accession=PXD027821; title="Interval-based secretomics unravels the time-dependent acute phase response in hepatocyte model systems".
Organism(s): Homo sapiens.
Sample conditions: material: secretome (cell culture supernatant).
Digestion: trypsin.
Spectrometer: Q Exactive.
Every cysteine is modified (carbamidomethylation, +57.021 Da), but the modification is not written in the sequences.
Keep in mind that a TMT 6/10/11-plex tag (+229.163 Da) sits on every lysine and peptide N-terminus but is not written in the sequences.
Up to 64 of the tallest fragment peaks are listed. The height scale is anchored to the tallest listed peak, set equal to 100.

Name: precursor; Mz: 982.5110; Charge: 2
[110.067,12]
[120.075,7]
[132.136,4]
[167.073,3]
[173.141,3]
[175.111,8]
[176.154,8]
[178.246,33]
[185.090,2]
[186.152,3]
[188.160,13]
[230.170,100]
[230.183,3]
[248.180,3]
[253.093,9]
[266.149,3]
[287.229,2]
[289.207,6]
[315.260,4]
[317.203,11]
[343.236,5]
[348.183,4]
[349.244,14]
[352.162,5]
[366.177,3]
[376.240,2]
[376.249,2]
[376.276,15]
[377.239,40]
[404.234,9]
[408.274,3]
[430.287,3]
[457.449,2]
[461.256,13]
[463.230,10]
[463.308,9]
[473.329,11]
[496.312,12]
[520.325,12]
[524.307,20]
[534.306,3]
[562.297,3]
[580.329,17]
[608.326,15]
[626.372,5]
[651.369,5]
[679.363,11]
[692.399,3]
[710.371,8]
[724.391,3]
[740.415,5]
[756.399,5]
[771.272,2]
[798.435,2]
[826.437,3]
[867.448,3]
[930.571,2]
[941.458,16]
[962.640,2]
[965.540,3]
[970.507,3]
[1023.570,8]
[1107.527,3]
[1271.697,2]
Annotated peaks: {"y1 +K": 376.276, "y2 +S": 463.308, "y3 +Y": 626.372, "y4 +N": 740.415, "y7 +PSV": 1023.570, "b1 +S": 317.203, "b2 +S": 404.234, "b3 +G": 461.256, "b4 +F": 608.326, "b5 +A": 679.363, "b6 +F": 826.437, "b7 +D": 941.458, "b9-H2O": 1107.527, "a1": 289.207, "a2": 376.240, "a4": 580.329, "a5": 651.369, "a6": 798.435, "cleaved tag": 230.170}
ID: SSGFAFDPSVNYSK (confidence 0.99)
Chemical formula: C84[13C]8H136N18[15N]2O27
Monoisotopic mass: 1963.0093 Da
Bond coverage: 11 of 13
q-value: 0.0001
Organism: Homo sapiens
Precursor neutral mass: 1963.007 Da